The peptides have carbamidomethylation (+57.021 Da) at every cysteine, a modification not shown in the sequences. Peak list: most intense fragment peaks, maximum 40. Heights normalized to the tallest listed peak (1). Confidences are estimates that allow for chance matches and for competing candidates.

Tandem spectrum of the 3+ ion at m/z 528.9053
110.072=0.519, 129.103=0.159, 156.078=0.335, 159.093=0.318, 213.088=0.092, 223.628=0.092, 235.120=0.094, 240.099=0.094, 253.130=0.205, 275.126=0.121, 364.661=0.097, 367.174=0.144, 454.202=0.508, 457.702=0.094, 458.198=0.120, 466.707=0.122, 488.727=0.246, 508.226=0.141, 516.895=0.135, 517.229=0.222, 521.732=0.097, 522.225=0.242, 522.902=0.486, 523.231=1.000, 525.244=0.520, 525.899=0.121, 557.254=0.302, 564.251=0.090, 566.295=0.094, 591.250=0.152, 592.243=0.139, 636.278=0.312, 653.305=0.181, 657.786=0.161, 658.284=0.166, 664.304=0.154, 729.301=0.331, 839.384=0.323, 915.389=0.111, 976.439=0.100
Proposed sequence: QEVDHHWQASGGPH [secure, 99%]
Modifications: none; Formula: C68H93N23O22; Intensity explained: 86%; Cleavages seen: 10 of 13; Species: Homo sapiens; Precursor neutral mass: 1583.694 Da
Peaks accounted for: {"156.078": "y1", "253.130": "y2", "367.174": "y4", "454.202": "y5", "525.244": "y6", "653.305": "y7", "839.384": "y8", "976.439": "y9", "488.727": "y9^2+", "557.254": "y10^2+", "664.304": "y12^2+", "466.707": "b7^2+", "235.120": "y2-H2O", "636.278": "y7-NH3", "240.099": "b2-H2O", "591.250": "b5-H2O", "592.243": "b5-NH3", "729.301": "b6-NH3", "364.661": "b6-H2O^2+", "457.702": "b7-H2O^2+", "458.198": "b7-NH3^2+", "521.732": "b8-H2O^2+", "522.225": "b8-NH3^2+", "657.786": "b12-H2O^2+", "658.284": "b12-NH3^2+", "522.902": "parent-H2O^3+", "523.231": "parent-NH3^3+", "275.126": "HH internal", "110.072": "imm(H)", "159.093": "imm(W)"}

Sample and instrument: The biological source of the sample is Homo sapiens. Fragmentation | HCD.